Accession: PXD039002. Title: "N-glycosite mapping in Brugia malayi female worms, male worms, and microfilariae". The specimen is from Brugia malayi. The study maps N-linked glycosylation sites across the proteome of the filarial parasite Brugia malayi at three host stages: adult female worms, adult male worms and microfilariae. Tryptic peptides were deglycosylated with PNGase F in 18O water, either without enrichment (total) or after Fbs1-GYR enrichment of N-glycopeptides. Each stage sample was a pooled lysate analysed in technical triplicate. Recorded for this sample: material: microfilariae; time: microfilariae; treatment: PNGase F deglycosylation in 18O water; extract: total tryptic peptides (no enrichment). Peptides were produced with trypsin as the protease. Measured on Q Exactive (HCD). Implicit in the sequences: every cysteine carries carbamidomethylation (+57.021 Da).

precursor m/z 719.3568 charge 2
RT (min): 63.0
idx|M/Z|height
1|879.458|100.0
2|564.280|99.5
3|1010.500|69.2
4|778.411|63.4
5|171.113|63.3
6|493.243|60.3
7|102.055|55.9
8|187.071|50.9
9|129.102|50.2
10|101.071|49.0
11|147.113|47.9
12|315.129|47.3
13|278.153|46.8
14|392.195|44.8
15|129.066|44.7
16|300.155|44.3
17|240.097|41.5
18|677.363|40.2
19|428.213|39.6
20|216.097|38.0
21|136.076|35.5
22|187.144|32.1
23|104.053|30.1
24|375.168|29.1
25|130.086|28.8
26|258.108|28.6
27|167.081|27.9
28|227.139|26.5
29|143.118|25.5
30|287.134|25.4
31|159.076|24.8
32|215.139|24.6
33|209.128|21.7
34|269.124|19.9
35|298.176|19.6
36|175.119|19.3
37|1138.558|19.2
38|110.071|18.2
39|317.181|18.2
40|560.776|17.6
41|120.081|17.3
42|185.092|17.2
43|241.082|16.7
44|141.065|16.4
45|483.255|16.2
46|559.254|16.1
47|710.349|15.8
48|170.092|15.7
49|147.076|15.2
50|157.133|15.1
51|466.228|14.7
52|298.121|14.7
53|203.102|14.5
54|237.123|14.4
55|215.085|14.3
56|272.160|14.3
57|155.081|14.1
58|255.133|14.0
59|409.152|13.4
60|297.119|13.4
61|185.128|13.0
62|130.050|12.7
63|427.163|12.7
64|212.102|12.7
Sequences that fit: {"LGEQMTTIATNMK": "firm"}
Theoretical neutral mass: 1436.7003 Da
Intensity explained: 76%
Cleavages seen: 11 of 12
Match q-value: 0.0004
Protein: Proteasome subunit beta (bma-pbs-3, A0A0J9XMN8)
Order not fixed by the main ion series: L1-G2
Assigned peaks:
879.458,y_8
564.280,y_5
1010.500,y_9
778.411,y_7
171.113,b_2
493.243,y_4
102.055,immonium E
187.071,int(GE)
129.102,y_1-18
101.071,immonium Q
147.113,y_1
315.129,int(GEQ)
278.153,y_2
392.195,y_3
300.155,b_3
240.097,int(EQ-18)
677.363,y_6
428.213,b_4
216.097,int(TN)
187.144,int(TI-28)
104.053,immonium M
375.168,y_3-17
130.086,y_1-17
258.108,int(EQ)
143.118,a_2
287.134,int(ATN)
159.076,int(GE-28)
215.139,int(TI)
269.124,int(ATN-18)
1138.558,y_10
560.776,y_10-18(2+)
185.092,int(TT-18)
559.254,b_5
710.349,precursor-18(2+)
157.133,int(IA-28)
203.102,int(TT)
272.160,a_3
297.119,int(GEQ-18)
185.128,int(IA)